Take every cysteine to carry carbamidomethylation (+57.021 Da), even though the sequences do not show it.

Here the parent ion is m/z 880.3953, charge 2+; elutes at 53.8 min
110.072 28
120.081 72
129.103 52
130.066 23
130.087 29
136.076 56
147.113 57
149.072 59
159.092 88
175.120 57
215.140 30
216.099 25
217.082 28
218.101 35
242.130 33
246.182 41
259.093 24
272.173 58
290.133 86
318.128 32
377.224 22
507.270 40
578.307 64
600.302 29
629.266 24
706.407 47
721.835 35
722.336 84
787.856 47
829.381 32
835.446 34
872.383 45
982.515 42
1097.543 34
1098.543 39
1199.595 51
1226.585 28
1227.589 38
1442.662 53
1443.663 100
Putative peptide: WMSEEDFEKAFNAR
Est. probability: 0.99
Molecular formula: C78H110N20O25S; Bond coverage: 9 of 13; From protein: Phosphoenolpyruvate carboxykinase, cytosolic [GTP] (PCK1, P35558); Residues: 116-129; Organism: Homo sapiens; Stretches of unproven order: W1-M2, S3-E4, F11-A13
Fragment assignments: imm F (120.081) | imm W (159.092) | y1 (175.120) | a2 (290.133) | b2 (318.128) | y4 (507.270) | y5 (578.307) | y6 (706.407) | y12++ (721.835) | y7 (835.446) | y8 (982.515) | y9 (1097.543) | y9 iso1 (1098.543) | y10 (1226.585) | y10 iso1 (1227.589) | y12 (1442.662)

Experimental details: In terms of species, the sample is from Homo sapiens. The digestion used trypsin. Fragmentation by HCD; spectra measured on Q Exactive.